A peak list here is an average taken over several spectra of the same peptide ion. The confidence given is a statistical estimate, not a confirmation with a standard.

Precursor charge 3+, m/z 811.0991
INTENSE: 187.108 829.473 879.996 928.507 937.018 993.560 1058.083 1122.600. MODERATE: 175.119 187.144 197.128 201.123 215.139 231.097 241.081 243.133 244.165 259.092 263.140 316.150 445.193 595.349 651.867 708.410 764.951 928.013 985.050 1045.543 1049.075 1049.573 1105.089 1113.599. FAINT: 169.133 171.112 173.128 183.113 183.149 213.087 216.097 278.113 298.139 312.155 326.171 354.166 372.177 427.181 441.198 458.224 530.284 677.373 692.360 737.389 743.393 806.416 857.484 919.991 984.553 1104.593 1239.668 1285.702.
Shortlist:
  SVEELN[Deamidated]TELLNLLREQFNLR, probability 99%
Formula: C106H175N29O36
Bonds covered: 11 of 19
From protein: Large ribosomal subunit protein uL29 (rpmC, P0A7M6)
Location: 10-29
Protein's organism: Escherichia coli
Interpreted peaks: 175.119 y1 | 187.108 b2 | 298.139 b3-H2O | 316.150 b3 | 354.166 int(EEL-H2O) | 372.177 int(EEL) | 427.181 b4-H2O | 445.193 b4 | 651.867 y10^2 | 677.373 y5 | 708.410 y11^2 | 764.951 y12^2 | 806.416 y6 | 829.473 y13^2 | 879.996 y14^2 | 928.507 y15-H2O^2 | 985.050 y16-H2O^2 | 1049.573 y17-H2O^2 | 1285.702 y10-NH3

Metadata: In terms of species, the sample is from Escherichia coli. Fragmentation technique: HCD.